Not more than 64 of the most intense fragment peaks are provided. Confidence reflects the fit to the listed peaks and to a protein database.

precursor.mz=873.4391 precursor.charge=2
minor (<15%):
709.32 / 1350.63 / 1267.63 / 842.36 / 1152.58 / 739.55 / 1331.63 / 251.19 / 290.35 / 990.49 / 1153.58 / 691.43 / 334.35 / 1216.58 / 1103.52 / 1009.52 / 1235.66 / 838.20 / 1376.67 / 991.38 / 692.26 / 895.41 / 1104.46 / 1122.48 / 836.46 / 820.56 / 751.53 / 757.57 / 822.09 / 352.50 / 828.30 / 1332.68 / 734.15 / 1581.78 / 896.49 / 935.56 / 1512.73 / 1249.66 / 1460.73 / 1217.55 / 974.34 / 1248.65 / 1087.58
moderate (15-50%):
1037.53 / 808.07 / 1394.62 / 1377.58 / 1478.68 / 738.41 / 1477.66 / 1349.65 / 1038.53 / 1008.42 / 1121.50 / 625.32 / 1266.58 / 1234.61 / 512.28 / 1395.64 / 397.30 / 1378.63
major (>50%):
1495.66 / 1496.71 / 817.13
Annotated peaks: 397.30 [y3] | 512.28 [y4] | 625.32 [y5] | 738.41 [y6] | 1037.53 [y9] | 1152.58 [y10] | 1266.58 [y11] | 1394.62 [y12] | 1495.66 [y13] | 817.13 [y14²⁺] | 251.19 [b2] | 709.32 [b6] | 895.41 [b8] | 1008.42 [b9] | 1121.50 [b10] | 1234.61 [b11] | 1349.65 [b12] | 1512.73 [b13] | 1248.65 [y11-H2O] | 1249.66 [y11-NH3] | 1376.67 [y12-H2O] | 1477.66 [y13-H2O] | 1478.68 [y13-NH3] | 808.07 [y14-H2O²⁺] | 691.43 [b6-H2O] | 990.49 [b9-H2O] | 1103.52 [b10-H2O] | 1216.58 [b11-H2O] | 1331.63 [b12-H2O] | 1581.78 [b14-H2O] | 739.55 [y6 isotope] | 896.49 [b8 isotope] | 1009.52 [b9 isotope] | 1038.53 [y9 isotope] | 1122.48 [b10 isotope] | 1153.58 [y10 isotope] | 1235.66 [b11 isotope] | 1267.63 [y11 isotope] | 1350.63 [b12 isotope] | 1395.64 [y12 isotope] | 1496.71 [y13 isotope]
Possible sequences:
* LHTQNDGEILLDYSK	confident
Chemical formula: C76H120N20O27; Calculated monoisotopic mass: 1744.8632 Da; Protein's organism: Drosophila melanogaster; Neutral mass: 1744.864 Da

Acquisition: Source organism: Drosophila melanogaster. Sample details: material: whole larvae; genotype: act-Gal4, Gal80ts > UAS-Ihog-RFP; treatment: RFP-Trap pull-down of Ihog-RFP; time: 18 h transgene expression; extract: RFP-Trap immunoprecipitate. Enzyme: trypsin. Measured on LTQ Orbitrap Velos (CID). Fragment tolerance: 0.5 m/z.